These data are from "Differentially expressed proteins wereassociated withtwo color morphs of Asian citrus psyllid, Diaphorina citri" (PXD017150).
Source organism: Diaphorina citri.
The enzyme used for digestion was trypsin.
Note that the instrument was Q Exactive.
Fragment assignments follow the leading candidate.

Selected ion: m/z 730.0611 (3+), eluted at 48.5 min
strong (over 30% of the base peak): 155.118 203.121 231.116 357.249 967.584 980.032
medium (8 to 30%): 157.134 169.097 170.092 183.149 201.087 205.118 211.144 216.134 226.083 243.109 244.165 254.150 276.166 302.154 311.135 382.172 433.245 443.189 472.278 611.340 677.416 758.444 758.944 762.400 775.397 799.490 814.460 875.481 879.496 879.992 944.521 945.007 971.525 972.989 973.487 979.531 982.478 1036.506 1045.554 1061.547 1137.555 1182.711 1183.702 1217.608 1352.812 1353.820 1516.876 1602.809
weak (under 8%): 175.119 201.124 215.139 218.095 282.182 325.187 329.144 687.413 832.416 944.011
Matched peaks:
mz,ion
357.249,y3
472.278,y4
799.490,y7
967.584,y9
1182.711,y11
1352.812,y13
758.444,y14^2
879.496,y16^2
944.011,y17^2
979.531,y18^2
231.116,b2
302.154,b3
203.121,a2
282.182,internal-PAL
443.189,internal-AENQ
611.340,internal-PALTID
758.944,y14^2 iso1
879.992,y16^2 iso1
980.032,y18^2 iso1
Leading candidate: VMAENQYGLSKPALTIDPIK 99%
Chemical formula: C98H162N24O30S | Theoretical neutral mass: 2187.1609 Da | Error: +0.2 ppm | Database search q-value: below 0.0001 | Order not fixed by the main ion series: V1-M2, N5-Q6, G8-L9, S10-K11, P12-A13, L14-I16, P18-K20